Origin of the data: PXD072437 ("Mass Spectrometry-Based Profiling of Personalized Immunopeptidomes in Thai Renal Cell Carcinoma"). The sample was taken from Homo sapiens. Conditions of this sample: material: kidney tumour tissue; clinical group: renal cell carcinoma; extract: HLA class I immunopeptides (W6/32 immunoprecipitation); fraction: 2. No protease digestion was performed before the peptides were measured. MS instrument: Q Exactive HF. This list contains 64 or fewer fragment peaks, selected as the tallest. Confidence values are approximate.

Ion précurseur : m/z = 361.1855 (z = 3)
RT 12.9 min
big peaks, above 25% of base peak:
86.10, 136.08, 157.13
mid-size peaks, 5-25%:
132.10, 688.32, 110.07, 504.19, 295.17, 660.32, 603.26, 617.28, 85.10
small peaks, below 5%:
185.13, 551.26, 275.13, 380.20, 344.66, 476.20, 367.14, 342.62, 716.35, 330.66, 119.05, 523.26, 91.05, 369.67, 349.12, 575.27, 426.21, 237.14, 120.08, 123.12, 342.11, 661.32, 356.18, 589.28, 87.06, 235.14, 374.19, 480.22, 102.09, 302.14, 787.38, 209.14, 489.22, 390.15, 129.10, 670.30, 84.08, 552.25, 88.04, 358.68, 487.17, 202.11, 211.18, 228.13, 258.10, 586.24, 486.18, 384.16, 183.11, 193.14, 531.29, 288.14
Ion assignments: 86.10 [L/I immonium]; 87.06 [N immonium]; 88.04 [D immonium]; 110.07 [H immonium]; 132.10 [y_1]; 136.08 [Y immonium]; 157.13 [a_2]; 185.13 [b_2]; 209.14 [internal HV-CO]; 228.13 [internal LN]; 237.14 [internal HV]; 275.13 [internal HH]; 295.17 [y_2]; 344.66 [b_6^2]; 367.14 [internal NDH]; 374.19 [internal HHV]; 480.22 [internal LNDH]; 489.22 [internal DHHV]; 504.19 [internal NDHH]; 523.26 [a_5]; 531.29 [y_4]; 551.26 [b_5]; 660.32 [a_6]; 670.30 [b_6-H2O]; 688.32 [b_6]; 787.38 [b_7]
Peptide call: ALNDHHVYL
Assignment confidence: fairly high
Modified residues: none
Molecular formula: C49H72N14O14
Mass error: -0.5 ppm
Intensity explained: 79%
Backbone bonds with an ion: 5 of 8
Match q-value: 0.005
Protein: Fructose-bisphosphate aldolase B (ALDOB, P05062)
Residues: 216-224